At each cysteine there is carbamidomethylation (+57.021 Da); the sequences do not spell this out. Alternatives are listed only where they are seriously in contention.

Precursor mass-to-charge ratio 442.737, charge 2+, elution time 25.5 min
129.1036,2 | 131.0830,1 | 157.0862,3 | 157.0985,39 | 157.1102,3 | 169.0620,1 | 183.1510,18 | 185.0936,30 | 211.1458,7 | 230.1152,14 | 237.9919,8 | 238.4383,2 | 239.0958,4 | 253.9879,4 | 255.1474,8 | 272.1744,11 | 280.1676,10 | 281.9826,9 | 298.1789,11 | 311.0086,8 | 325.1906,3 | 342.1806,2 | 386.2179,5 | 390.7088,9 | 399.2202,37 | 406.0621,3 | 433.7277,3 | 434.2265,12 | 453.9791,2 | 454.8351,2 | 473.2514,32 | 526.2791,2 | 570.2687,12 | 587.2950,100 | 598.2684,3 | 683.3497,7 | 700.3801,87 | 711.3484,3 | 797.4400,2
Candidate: SPLNSNPR
Match probability: 99%
Not ruled out: -
Mods: none
Formula: C36H61N13O13
Theoretical neutral mass: 883.4512 Da
Cleavages seen: 6 of 7
Neutral mass: 883.459 Da
Order not shown by the fragments: P7-R8
Marked peaks: 272.17 = y2+ +PR, 386.22 = y3+ +N, 473.25 = y4+ +S, 587.30 = y5+ +N, 700.38 = y6+ +L, 797.44 = y7+ +P, 399.22 = y7++, 185.09 = b2+ +SP, 298.18 = b3+ +L, 157.11 = y1-H2O+, 255.15 = y2-NH3+, 570.27 = y5-NH3+, 683.35 = y6-NH3+, 342.18 = y6-NH3++, 390.71 = y7-NH3++, 280.17 = b3-H2O+, 157.10 = a2+, 433.73 = p-H2O++, 434.23 = p-NH3++, 183.15 = PL-CO internal, 211.15 = PL internal, 325.19 = PLN internal

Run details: The sample was taken from Homo sapiens. Fragmentation was done with HCD.